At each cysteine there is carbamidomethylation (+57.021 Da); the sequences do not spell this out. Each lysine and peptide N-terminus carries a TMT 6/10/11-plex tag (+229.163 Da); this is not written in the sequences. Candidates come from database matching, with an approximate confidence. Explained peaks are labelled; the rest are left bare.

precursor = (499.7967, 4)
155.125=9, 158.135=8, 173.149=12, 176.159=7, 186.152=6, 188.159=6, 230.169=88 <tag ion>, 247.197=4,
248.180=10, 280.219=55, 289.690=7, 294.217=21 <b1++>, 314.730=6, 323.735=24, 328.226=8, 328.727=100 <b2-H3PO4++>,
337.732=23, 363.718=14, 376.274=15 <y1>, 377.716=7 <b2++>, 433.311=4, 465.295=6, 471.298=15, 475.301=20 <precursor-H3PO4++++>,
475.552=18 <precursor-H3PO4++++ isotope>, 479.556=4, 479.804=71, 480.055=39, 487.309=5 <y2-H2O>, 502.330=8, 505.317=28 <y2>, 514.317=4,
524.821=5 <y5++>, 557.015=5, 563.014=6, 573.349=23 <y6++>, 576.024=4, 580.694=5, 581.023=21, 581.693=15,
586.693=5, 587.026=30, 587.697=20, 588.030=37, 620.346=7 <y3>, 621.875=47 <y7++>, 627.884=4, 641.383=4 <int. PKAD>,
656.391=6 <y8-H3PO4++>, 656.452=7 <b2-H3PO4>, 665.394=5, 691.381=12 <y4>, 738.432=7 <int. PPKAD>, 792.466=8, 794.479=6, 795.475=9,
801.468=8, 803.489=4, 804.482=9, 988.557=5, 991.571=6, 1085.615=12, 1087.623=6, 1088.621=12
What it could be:
1) KS[Phospho]PPKADEK 99%
Modified residues: phosphorylation on S2
Mass error: -0.0 ppm
Taxon: Homo sapiens
Residues whose order the peaks leave open: none

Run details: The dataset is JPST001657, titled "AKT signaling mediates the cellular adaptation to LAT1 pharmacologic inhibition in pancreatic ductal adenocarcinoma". In terms of species, the sample is from Homo sapiens. For digestion, trypsin was used. Mass spectrometer: Q Exactive.